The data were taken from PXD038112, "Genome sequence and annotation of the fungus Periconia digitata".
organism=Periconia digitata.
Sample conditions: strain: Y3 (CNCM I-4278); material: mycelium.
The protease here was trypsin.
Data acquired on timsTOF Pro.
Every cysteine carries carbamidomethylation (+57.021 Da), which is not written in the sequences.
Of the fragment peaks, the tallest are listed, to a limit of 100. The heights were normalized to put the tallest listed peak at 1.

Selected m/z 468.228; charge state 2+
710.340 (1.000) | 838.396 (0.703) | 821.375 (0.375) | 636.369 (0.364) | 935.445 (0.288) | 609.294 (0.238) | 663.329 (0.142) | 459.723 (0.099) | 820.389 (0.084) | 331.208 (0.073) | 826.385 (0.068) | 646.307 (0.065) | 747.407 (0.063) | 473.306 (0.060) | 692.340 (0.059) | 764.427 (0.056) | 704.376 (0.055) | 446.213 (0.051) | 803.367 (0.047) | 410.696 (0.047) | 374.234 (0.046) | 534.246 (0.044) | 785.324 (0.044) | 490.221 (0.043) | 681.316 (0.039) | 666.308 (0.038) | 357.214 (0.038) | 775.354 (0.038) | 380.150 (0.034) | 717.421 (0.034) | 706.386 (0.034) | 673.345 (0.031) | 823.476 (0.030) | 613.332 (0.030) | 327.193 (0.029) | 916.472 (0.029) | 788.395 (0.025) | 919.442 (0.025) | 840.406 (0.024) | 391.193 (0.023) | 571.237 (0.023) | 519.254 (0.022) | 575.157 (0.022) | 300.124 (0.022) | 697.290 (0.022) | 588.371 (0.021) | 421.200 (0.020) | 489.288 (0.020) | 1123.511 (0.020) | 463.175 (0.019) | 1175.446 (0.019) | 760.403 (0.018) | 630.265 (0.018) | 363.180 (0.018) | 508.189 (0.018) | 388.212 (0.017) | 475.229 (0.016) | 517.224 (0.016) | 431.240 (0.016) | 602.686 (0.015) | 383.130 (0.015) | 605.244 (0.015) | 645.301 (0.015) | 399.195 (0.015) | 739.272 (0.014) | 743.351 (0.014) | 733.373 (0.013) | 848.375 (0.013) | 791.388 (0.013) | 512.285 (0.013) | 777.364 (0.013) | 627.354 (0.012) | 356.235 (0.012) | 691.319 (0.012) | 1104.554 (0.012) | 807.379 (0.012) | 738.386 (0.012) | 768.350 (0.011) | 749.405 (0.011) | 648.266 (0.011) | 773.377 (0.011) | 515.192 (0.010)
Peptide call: PQTYDVGR
Estimated probability: 0.98
Chemical formula: C40H62N12O14
Intensity explained: 54%
Source protein: ATP synthase subunit d, mitochondrial (PDIGIT_LOCUS1398, A0A9W4XE41)
Location: 81-88
Species: Periconia digitata
Precursor neutral mass: 934.441 Da
Order not fixed by the main ion series: V6-R8
Assigned peaks: y3 (331.208) | y5 (609.294) | y6 (710.340) | y7 (838.396) | b4 (490.221) | b5 (605.244) | y7-H2O (820.389) | y7-NH3 (821.375) | y7-H2O²⁺ (410.696) | prec (935.445)